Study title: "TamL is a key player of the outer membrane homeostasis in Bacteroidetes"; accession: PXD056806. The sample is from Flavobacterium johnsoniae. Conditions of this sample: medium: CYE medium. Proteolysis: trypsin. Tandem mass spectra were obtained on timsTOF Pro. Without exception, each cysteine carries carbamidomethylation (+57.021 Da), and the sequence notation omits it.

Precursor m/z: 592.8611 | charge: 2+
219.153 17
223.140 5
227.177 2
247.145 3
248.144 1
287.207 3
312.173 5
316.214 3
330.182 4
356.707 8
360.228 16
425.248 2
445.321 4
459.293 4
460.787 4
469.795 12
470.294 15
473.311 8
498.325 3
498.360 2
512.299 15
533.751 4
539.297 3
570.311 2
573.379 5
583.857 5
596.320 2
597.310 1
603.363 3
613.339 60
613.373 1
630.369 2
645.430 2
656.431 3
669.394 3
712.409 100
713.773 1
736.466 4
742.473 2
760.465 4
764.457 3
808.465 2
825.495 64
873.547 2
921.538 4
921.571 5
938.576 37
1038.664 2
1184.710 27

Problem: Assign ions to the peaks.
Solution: y2 312.173, y4 512.299, y5 613.339, y6 712.409, y6^2 356.707, y7 825.495, y8 938.576, y8^2 469.795, b2 247.145, b3 360.228, b4 473.311, b7 760.465, b8 873.547, y5-NH3 596.320, y7-NH3 808.465, y8-NH3 921.538, y8-H2O^2 460.787, a2 219.153, a4 445.321, prec-H2O^2 583.857, prec 1184.710, II internal 227.177

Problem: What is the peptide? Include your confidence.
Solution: FVIIVTSLHR
Conf.: secure, 99%
Close rivals: -

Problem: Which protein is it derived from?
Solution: Quinol:cytochrome c oxidoreductase quinone-binding subunit 1 (SAMN05444388_101279, A0A1M6RBZ0), residues 388 to 397 (other genes whose proteins hold it: 1).

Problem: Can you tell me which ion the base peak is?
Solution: m/z 712.409 corresponds to y6, i.e. the last 6 residues (VTSLHR), charge 1+.